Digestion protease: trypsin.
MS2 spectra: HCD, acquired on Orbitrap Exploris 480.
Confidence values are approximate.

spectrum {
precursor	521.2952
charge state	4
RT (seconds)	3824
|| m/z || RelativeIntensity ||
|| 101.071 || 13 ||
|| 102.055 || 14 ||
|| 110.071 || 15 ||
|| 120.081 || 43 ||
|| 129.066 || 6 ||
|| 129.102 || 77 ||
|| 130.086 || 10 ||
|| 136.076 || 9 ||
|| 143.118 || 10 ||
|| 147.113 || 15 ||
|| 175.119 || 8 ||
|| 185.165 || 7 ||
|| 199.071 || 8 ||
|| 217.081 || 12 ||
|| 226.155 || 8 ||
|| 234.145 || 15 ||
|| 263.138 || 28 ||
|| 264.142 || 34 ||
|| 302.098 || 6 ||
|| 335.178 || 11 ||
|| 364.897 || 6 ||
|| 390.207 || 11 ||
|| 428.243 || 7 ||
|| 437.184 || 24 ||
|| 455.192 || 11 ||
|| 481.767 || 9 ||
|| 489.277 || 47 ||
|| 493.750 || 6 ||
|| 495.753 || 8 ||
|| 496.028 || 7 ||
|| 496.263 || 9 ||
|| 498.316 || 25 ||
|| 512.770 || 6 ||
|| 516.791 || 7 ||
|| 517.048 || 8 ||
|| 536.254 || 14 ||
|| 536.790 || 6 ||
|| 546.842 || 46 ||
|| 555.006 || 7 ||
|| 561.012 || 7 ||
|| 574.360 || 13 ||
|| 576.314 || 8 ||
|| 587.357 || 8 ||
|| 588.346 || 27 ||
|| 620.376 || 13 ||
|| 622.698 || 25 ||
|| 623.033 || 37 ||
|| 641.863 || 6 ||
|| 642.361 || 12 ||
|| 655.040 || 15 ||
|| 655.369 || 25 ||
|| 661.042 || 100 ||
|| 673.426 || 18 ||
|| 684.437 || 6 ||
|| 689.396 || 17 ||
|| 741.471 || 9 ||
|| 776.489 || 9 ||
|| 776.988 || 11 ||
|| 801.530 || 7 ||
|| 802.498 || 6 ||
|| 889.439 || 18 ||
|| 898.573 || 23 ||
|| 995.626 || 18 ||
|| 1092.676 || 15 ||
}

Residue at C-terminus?
That is lysine (K).

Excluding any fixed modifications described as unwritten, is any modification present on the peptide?
No reportable modification.

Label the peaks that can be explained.
y1+ 147.113, y2+ 234.145, y5+ 574.360, y6+ 673.426, y8+ 898.573, y9+ 995.626, y9++ 498.316, y10+ 1092.676, y10++ 546.842, y10+++ 364.897, y11++ 620.376, y14++ 776.489, y17+++ 622.698, y18+++ 661.042, b2+ 217.081, b9++ 495.753, y1-H2O+ 129.102, y1-NH3+ 130.086, b2-H2O+ 199.071, precursor-H2O++++ 516.791, int(PK) 226.155, int(DGE) 302.098, Imm-Q 101.071, Imm-E 102.055, Imm-F 120.081, y17+++ isotope 623.033, y14++ isotope 776.988

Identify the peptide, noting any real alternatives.
TDGEQALKFPPPKVIQVSK - 0.99

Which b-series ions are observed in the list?
b2 and b9.